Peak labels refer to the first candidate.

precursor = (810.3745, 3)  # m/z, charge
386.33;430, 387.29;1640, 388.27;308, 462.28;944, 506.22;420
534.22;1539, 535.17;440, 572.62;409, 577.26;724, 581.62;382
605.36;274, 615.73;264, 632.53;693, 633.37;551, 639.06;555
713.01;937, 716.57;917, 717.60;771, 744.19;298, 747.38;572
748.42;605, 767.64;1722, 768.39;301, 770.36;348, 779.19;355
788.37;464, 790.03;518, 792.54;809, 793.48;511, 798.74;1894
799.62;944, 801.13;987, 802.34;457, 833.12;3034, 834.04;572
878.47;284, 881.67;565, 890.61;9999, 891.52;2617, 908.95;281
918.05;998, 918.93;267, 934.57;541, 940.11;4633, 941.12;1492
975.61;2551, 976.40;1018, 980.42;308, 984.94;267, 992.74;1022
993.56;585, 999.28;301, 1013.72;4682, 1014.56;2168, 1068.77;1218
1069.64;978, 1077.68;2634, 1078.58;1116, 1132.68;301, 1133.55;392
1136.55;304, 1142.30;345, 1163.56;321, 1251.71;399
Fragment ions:
* 462.28 = y3
* 934.57 = y7
* 639.06 = y10++
* 767.64 = y13++
* 833.12 = y14++
* 890.61 = y15++
* 940.11 = y16++
* 1013.72 = y17++
* 788.37 = y6-H2O
* 387.29 = b3-NH3
* 534.22 = b4-NH3
* 747.38 = b6-H2O
* 878.47 = b7-H2O
* 980.42 = b8-NH3
* 918.05 = b16-H2O++
* 975.61 = b17-H2O++
* 1068.77 = b18-H2O++ or y18-H2O++
* 1077.68 = y18++ or b18++
* 388.27 = b3-NH3 M+1
* 535.17 = b4-NH3 M+1
Call: QFQFVDMTGVDQVKNDDWEK
Confidence: confident
Share of listed intensity explained: 56%
Cleavages seen: 8 of 19
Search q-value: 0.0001
Residues the ladder does not order: Q1-Q3, T8-V10, D11-V13, K14-D17, W18-K20

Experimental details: Organisms in this study: Bathymodiolus thermophilus and Bathymodiolus azoricus. Conditions of this sample: material: gill tissue. The sample was digested using trypsin. Expect fragment mass errors of up to 0.5 m/z.